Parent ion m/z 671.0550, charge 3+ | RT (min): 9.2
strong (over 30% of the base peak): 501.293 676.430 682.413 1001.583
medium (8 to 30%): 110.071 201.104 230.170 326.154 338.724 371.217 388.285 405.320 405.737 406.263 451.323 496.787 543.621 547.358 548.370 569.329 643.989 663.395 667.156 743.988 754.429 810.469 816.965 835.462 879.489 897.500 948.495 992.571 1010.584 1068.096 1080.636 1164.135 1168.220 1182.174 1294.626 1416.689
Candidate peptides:
  (tmtpro)-TYIQSLPPMPQK(tmtpro): 0.99
Modified residues: a TMTpro tag on the N-terminus and a TMTpro tag on K12
Calculated mass: 2010.1469 Da
Precursor error: -1.9 ppm
Backbone bonds with an ion: 8 of 11
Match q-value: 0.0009
Neutral mass: 2010.143 Da
Order not shown by the fragments: P7-M9, P10-Q11
Labelled peaks: {"y1": 451.323, "y3": 676.430, "y3^2": 338.724, "y6": 1001.583, "y6^2": 501.293, "b1": 406.263, "b2": 569.329, "b3": 682.413, "b4": 810.469, "b5": 897.500, "b6": 1010.584, "b5-H2O": 879.489, "b6-H2O": 992.571, "int PPM": 326.154}

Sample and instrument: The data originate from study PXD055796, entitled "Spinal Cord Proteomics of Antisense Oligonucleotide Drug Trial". Biological source: Homo sapiens. Sample conditions: run type: fraction series; material: spinal cord tissue; extract: high-pH reversed-phase peptide fraction; fraction: 24. Proteolysis was carried out with trypsin. Spectra from Orbitrap Astral, fragmentation method HCD.